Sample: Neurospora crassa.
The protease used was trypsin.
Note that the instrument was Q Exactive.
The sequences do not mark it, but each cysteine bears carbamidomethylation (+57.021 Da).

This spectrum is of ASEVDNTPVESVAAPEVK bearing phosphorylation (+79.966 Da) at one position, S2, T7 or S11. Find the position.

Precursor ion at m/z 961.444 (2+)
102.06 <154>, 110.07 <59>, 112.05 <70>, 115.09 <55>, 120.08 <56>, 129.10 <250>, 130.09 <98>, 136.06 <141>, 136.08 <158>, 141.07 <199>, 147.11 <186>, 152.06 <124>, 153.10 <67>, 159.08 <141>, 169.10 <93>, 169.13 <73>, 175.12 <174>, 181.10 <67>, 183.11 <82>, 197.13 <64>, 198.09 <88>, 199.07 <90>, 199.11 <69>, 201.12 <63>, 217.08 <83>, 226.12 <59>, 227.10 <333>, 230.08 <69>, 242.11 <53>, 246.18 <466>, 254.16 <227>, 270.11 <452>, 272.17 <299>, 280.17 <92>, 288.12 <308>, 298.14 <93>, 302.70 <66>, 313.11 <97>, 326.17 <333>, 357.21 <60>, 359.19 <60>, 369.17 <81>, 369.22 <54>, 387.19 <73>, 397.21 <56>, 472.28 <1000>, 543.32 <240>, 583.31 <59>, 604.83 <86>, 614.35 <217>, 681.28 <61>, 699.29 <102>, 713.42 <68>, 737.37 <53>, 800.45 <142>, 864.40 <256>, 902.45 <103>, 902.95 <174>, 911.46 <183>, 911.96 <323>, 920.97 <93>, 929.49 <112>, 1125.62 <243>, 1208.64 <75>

The residue carrying it is T7: ASEVDNT[+79.9663]PVESVAAPEVK. The site that agrees with y8+ at 800.45, y9+ at 929.49 and y11+ at 1125.62 is T7 and not S11. The ions b2+ at 159.08, b3+ at 288.12 and b4+ at 387.19 fit T7 and not S2.

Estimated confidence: firm
Annotation: {"E immonium": 102.06, "y1-H2O+": 129.10, "y1-NH3+": 130.09, "b2-H2O+": 141.07, "y1+": 147.11, "b2+": 159.08, "internal AP": 169.10, "internal PV-CO": 169.13, "internal PV": 197.13, "internal SE-H2O": 199.07, "internal PE-CO": 199.11, "internal SE": 217.08, "internal PE": 227.10, "internal DN": 230.08, "y2+": 246.18, "b3-H2O+": 270.11, "b3+": 288.12, "internal APE": 298.14, "internal PVE": 326.17, "y3-H2O+": 357.21, "a4+": 359.19, "b4-H2O+": 369.17, "b4+": 387.19, "internal APEV": 397.21, "y4+": 472.28, "y5+": 543.32, "internal PVESVA": 583.31, "y12-H3PO4++": 604.83, "y6+": 614.35, "b7-H3PO4+": 699.29, "y7+": 713.42, "y8+": 800.45, "y9+": 929.49, "y11+": 1125.62}